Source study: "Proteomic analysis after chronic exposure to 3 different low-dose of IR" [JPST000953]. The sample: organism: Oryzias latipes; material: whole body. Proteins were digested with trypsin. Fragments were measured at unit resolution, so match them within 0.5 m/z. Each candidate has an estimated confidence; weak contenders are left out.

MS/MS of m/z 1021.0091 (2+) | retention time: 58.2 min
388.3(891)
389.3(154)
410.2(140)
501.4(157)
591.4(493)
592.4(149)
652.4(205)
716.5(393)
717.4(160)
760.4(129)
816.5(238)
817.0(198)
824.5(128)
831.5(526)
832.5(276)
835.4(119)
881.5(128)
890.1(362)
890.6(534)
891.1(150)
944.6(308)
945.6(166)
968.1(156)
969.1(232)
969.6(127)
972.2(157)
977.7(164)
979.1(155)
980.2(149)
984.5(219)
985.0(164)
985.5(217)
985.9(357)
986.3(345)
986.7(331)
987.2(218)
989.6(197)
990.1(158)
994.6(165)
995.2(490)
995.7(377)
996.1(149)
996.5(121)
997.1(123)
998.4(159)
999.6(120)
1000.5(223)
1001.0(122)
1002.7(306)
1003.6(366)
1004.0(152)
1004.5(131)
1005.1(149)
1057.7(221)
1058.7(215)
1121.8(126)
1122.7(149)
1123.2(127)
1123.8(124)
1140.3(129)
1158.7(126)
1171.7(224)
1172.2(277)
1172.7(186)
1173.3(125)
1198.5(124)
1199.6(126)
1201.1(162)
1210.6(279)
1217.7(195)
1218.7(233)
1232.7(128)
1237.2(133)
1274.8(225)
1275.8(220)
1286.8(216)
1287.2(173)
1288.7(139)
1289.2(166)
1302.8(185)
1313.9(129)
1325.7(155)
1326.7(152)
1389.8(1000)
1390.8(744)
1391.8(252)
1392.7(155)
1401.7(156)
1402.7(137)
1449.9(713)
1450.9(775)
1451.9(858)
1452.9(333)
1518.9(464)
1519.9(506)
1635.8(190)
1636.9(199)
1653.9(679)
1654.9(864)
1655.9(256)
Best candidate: YVFIEN[Deamidated]GC[Carbamidomethyl]LLDSQLPGSK (prob. 95%)
Modifications: deamidation on N6 and carbamidomethylation on C8
Formula: C91H141N21O30S
Calculated monoisotopic mass: 2039.9874 Da
Intensity explained: 39%
Cleavages seen: 12 of 17
Measured neutral mass: 2040.004 Da
Stretches of unproven order: Y1-V2, S12-Q13, P15-K18
Assignments: {"388.3": "y4", "389.3": "y4 M+1", "410.2": "b3", "501.4": "y5", "652.4": "b5", "716.5": "y7", "717.4": "y7 M+1", "816.5": "y15^2", "824.5": "b7", "831.5": "y8", "832.5": "y8 M+1", "890.1": "y16^2", "944.6": "y9", "945.6": "y9 M+1", "984.5": "b8", "1057.7": "y10", "1210.6": "b10", "1217.7": "y11", "1274.8": "y12", "1275.8": "y12 M+1", "1325.7": "b11", "1326.7": "b11 M+1", "1389.8": "y13", "1390.8": "y13 M+1", "1518.9": "y14", "1519.9": "y14 M+1", "1635.8": "b14-18", "1653.9": "b14", "1654.9": "b14 M+1"}